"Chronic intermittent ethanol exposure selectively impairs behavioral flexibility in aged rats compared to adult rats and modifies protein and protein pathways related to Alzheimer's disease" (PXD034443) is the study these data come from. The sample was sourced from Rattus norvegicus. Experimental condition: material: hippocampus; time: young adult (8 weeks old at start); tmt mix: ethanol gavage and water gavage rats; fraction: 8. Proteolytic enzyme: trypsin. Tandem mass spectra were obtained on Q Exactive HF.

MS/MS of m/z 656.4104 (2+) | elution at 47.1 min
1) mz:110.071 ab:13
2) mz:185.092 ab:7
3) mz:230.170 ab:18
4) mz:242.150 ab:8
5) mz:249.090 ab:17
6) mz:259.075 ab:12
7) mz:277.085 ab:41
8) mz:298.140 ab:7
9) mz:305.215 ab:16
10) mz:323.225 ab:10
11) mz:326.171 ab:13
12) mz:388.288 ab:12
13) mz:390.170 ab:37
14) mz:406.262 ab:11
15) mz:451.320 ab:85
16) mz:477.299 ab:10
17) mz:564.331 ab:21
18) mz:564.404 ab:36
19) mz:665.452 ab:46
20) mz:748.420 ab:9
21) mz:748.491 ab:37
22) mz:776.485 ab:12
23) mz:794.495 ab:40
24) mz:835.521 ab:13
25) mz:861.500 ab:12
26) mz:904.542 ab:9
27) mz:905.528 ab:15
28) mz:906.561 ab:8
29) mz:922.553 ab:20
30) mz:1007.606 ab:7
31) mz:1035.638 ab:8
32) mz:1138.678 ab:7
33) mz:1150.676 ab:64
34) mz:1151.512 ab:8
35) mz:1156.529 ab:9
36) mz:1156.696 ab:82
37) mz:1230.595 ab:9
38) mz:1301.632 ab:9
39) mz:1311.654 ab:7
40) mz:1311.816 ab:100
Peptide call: (+304.21)-TASPSIK(+304.21)
Confidence in the match: near certain, 99%
Modifications: a TMTpro tag on the N-terminus and a TMTpro tag on K7
Calculated monoisotopic mass: 1310.8055 Da
Explained intensity: 40%
Bonds covered: 5 of 6
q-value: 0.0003
Neutral mass: 1310.806 Da
Residues the ladder does not order: P4-S5
Peak annotations: y(1) 451.32, y(2) 564.40, y(4) 748.49, y(5) 835.52, y(6) 906.56, b(1) 406.26, b(2) 477.30, b(3) 564.33, b(5) 748.42, b(6) 861.50, p 1311.82, intact tag 305.22